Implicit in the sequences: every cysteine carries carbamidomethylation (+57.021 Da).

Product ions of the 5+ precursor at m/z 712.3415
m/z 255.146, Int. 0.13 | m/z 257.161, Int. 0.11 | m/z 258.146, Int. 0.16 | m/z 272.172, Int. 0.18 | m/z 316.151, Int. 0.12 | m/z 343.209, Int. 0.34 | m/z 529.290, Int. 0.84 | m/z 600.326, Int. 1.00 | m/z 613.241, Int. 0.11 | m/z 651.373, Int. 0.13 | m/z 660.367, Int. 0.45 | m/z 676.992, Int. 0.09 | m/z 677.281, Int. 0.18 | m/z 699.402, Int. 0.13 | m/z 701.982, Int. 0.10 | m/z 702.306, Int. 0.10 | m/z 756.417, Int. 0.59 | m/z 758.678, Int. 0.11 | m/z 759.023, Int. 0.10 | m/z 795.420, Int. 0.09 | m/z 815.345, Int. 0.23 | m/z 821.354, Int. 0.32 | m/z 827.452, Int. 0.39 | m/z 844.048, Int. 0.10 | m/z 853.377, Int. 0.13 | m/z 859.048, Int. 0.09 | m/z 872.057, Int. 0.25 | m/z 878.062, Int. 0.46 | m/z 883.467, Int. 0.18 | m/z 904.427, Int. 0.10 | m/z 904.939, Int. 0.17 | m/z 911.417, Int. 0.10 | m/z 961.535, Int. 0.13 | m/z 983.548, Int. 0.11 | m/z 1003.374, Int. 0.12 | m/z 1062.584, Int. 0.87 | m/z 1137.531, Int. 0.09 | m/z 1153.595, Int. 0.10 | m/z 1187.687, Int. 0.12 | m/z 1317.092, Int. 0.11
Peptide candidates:
1) ENDPADDHSHGTHVAGTIGAHGNNGIGVAGVAWAPR [0.90]
Modified residues: none
Elemental formula: C150H225N51O51
Monoisotopic mass: 3556.6581 Da
Error: +3.7 ppm
Intensity explained: 50%
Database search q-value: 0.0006
Species: Toxoplasma gondii
Precursor neutral mass: 3556.671 Da
Residues the ladder does not order: E1-G25, P35-R36
Marked peaks: 255.146 -> y2-NH3; 272.172 -> y2; 343.209 -> y3; 529.290 -> y4; 600.326 -> y5; 699.402 -> y6; 756.417 -> y7; 821.354 -> b25³⁺; 827.452 -> y8; 859.048 -> b26³⁺; 878.062 -> b27³⁺; 983.548 -> y10

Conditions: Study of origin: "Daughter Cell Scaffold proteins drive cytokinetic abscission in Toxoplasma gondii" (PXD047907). Species sampled: Toxoplasma gondii GT1. The study characterises Daughter Cell Scaffold proteins (DCS1, DCS2, PP2A-B2/DCS3) needed for cytokinetic abscission in Toxoplasma gondii tachyzoites. HA-tagged auxin-degradable strains and the parental Tir1 strain were used in anti-HA co-immunoprecipitations, with input and bound fractions analysed by mass spectrometry to find interacting partners. The sample: material: tachyzoites. The protease used was trypsin. Recorded on Q Exactive.